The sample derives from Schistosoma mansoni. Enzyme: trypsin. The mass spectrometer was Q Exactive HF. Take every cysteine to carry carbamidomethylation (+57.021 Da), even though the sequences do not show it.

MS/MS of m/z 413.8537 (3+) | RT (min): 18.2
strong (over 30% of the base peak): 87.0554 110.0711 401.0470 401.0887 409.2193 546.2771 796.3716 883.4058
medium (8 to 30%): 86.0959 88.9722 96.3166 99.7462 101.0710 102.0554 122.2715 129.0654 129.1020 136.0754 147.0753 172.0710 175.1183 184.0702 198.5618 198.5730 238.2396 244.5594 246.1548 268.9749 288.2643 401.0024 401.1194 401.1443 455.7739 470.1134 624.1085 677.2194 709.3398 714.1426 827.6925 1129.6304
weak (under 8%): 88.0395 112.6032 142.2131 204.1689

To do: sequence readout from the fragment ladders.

With a charge of 3+, the precursor at m/z 413.8537 amounts to 1238.539 Da as a neutral molecule.

y series | from C-terminus | start H2O + H+ (19.018):
y1 175.1183: +156.1005 = R
y2 246.1548: +71.0365 = A
y3 409.2193: +163.0645 = Y
y4 546.2771: +137.0578 = H
y5 709.3398: +163.0627 = Y
y6 796.3716: +87.0318 = S
y7 883.4058: +87.0342 = S
Subtracting the last y ion from MH+: 356.14 = an unresolved gap

These steps get as far as <356.14>SSYHYAR, leaving the gaps open.

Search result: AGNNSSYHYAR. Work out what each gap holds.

356.14 Da is AGNN, whose residues add up to 356.144.
Calculated mass 1238.543 Da; observed 1238.539 Da.

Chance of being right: 99%
Peak annotations: 87.0554 is imm N | 101.0710 is a2 | 110.0711 is imm H | 129.0654 is b2 | 136.0754 is imm Y | 172.0710 is internal GN | 175.1183 is y1 | 246.1548 is y2 | 409.2193 is y3 | 546.2771 is y4 | 709.3398 is y5 | 796.3716 is y6 | 883.4058 is y7